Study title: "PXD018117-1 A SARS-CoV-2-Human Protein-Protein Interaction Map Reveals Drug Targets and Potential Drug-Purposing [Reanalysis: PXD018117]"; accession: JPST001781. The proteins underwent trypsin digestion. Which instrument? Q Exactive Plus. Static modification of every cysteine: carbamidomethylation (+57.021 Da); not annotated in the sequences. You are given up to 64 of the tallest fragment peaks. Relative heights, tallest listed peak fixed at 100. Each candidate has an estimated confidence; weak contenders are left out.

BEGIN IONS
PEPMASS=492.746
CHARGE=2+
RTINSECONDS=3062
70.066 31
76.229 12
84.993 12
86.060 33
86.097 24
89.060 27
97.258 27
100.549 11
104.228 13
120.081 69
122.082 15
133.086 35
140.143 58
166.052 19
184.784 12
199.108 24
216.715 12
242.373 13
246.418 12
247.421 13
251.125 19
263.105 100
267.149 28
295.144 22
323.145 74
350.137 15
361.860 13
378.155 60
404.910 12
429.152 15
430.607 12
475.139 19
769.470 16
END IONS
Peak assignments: 166.052 y1; 263.105 y2; 350.137 y3; 295.144 b2; 199.108 y2-CH4SO; 267.149 a2; 70.066 immonium P; 86.097 immonium L/I; 120.081 immonium F
Leading candidate: FFLNLSPM[+15.9949]
Match confidence: 0.98
Close rivals: none found
Modified residues: oxidation on M8 | Chemical formula: C47H69N9O12S